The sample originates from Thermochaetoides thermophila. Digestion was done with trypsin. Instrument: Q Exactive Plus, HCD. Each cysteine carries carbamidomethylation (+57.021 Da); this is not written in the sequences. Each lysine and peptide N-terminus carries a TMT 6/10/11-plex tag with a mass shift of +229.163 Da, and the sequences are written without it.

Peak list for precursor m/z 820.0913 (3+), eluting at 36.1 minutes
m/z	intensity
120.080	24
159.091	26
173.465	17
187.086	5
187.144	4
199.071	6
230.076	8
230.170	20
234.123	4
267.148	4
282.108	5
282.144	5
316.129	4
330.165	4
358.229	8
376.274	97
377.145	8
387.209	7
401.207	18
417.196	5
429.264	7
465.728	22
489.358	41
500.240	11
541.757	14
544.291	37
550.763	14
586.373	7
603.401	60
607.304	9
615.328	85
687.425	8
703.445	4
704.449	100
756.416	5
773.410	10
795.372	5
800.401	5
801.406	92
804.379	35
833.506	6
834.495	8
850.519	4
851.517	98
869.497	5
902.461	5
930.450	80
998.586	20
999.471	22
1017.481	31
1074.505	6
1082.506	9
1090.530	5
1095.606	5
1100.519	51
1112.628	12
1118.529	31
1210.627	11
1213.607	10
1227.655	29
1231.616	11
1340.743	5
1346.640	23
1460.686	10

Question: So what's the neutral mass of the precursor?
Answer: The neutral mass is 2457.252 Da, from (m/z − 1.00728) × 3.

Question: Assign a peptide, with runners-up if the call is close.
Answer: QADAWESTIDNFFTNIK [confident]

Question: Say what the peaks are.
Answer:
  120.080 immonium F
  159.091 immonium W
  230.076 internal-DN
  230.170 whole tag
  316.129 internal-WE
  330.165 internal-TID
  358.229 b1
  376.274 y1
  377.145 internal-DNF
  417.196 internal-STID
  429.264 b2
  489.358 y2
  544.291 b3
  586.373 y3-NH3
  603.401 y3
  615.328 b4
  687.425 y4-NH3
  704.449 y4
  773.410 a5
  801.406 b5
  833.506 y5-H2O
  834.495 y5-NH3
  851.517 y5
  902.461 a6
  930.450 b6
  998.586 y6
  999.471 b7-H2O
  1017.481 b7
  1090.530 a8
  1095.606 y7-NH3
  1100.519 b8-H2O
  1112.628 y7
  1118.529 b8
  1210.627 y8-NH3
  1213.607 b9-H2O
  1227.655 y8
  1231.616 b9
  1340.743 y9
  1346.640 b10
  1460.686 b11

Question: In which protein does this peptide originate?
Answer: cysteine--tRNA ligase (CTHT_0064250, G0SEM2, Chaetomium thermophilum), residues 554 to 570.

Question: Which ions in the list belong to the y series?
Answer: y1, y2, y3, y4, y5, y6, y7, y8 and y9.